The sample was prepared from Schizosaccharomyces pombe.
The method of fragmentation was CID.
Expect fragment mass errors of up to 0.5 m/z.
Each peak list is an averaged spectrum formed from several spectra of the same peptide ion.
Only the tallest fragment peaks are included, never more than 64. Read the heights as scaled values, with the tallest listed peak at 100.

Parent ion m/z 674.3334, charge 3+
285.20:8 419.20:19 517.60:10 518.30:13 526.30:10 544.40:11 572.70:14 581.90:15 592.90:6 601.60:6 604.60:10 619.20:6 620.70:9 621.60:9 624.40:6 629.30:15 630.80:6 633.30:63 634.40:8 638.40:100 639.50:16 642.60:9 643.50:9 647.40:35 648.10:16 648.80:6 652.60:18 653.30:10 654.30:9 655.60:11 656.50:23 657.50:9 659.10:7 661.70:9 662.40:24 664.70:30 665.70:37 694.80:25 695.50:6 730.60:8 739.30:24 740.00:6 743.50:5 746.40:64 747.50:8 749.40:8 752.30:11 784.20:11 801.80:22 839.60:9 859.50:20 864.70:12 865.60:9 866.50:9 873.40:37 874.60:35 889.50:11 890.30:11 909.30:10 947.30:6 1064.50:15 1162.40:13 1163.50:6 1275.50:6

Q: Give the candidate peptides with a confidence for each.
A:
1. LETSIQM[Oxidation]QSQILDVEDR [very strong]

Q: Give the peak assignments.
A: 419.20: y3, 518.30: y4, 526.30: b5-H2O, 544.40: b5, 581.90: b10++, 592.90: y10-H2O++, 629.30: b11-H2O++, 633.30: y5, 634.40: y5 13C, 638.40: b11++, 694.80: b12++, 730.60: y12-H2O++, 739.30: y12++, 743.50: b13-H2O++, 746.40: y6, 747.50: y6 13C, 752.30: b13++, 801.80: b14++, 839.60: y14++, 859.50: y7, 866.50: b15++, 1275.50: b11

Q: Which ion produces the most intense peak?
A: m/z 638.40 is due to b11++, that is, the first 11 residues (LETSIQMQSQI), charge 2+.

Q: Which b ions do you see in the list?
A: b5, b10, b11, b12, b13, b14 and b15.

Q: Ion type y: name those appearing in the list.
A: y3, y4, y5, y6, y7, y12 and y14.

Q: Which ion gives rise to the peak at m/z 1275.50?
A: The identity of the m/z 1275.50 peak is b11: the first 11 residues (LETSIQMQSQI), charge 1+.